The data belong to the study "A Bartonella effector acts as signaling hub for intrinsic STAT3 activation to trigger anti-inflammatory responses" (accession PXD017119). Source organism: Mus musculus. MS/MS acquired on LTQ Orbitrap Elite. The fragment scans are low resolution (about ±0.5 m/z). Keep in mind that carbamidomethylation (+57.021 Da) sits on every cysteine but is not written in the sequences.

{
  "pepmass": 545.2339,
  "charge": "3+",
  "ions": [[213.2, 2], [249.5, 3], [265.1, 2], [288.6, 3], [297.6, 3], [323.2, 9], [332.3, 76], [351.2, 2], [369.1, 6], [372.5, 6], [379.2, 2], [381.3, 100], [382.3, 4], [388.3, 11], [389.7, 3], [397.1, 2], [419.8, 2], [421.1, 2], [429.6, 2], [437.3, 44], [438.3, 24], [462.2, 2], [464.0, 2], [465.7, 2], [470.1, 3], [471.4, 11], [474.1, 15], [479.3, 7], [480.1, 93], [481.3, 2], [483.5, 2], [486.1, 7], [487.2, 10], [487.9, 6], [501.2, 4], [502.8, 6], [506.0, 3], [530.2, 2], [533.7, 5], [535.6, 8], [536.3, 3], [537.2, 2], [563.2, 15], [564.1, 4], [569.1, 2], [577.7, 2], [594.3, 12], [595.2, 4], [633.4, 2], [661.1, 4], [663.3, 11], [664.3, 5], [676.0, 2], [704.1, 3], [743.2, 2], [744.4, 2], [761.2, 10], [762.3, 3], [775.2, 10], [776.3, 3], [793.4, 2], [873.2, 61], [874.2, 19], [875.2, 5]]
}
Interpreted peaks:
ion	m/z
y6-H3PO4^2	332.3
y6^2	381.3
b7-H3PO4^2	388.3
y7-H3PO4^2	389.7
b7^2	437.3
b4	480.1
y8^2	487.2
b5-H3PO4	563.2
b5-H3PO4 isotope	564.1
b5	661.1
y6-H3PO4	663.3
y6	761.2
y6 isotope	762.3
b7-H3PO4	775.2
b7-H3PO4 isotope	776.3
b7	873.2
b7 isotope	874.2
Top candidate: ARHDT[+79.9663]PDPS[+79.9663]PPRK
ID confidence: near certain
Formula: C62H102N22O26P2; Precursor error: -0.7 ppm; Matched intensity: 70%; Organism: Mus musculus; Measured neutral mass: 1632.680 Da